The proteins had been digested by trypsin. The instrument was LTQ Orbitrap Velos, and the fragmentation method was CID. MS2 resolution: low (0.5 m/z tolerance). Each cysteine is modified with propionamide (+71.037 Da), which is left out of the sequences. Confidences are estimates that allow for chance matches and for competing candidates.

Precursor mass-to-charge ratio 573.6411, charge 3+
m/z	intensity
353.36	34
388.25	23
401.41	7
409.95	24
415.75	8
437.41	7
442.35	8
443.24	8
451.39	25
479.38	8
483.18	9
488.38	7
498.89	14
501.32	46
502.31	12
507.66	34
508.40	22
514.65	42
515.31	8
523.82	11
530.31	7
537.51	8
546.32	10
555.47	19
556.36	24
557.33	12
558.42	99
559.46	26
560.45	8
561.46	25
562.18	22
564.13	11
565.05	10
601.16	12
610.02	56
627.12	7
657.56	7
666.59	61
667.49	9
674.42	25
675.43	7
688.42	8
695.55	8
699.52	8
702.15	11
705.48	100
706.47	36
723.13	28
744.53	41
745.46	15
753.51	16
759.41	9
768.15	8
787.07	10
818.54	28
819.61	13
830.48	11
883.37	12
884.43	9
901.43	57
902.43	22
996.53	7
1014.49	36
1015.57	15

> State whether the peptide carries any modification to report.
No, nothing to report.

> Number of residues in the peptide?
A total of 18 residues.

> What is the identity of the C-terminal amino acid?
The residue is lysine (K).

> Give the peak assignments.
388.25 [y3], 558.42 [y5], 705.48 [y6], 353.36 [y6++], 818.54 [y7], 409.95 [y7++], 702.15 [y14++], 759.41 [b9], 830.48 [b10], 415.75 [b10++], 901.43 [b11], 451.39 [b11++], 1014.49 [b12], 507.66 [b12++], 723.13 [b16++], 787.07 [b17++], 688.42 [y6-NH3], 442.35 [b11-H2O++], 996.53 [b12-H2O], 498.89 [b12-H2O++], 530.31 [a7], 501.32 [y4 or b6], 610.02 [y12++ or b14++], 666.59 [y13++ or b15++], 559.46 [y5 isotope], 706.47 [y6 isotope], 819.61 [y7 isotope], 902.43 [b11 isotope], 1015.57 [b12 isotope]

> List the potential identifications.
GGSDAIGSNAAIFGILQK
Match confidence: 99%
Competing matches: nothing close

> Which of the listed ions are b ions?
b9, b10, b11, b12, b16 and b17.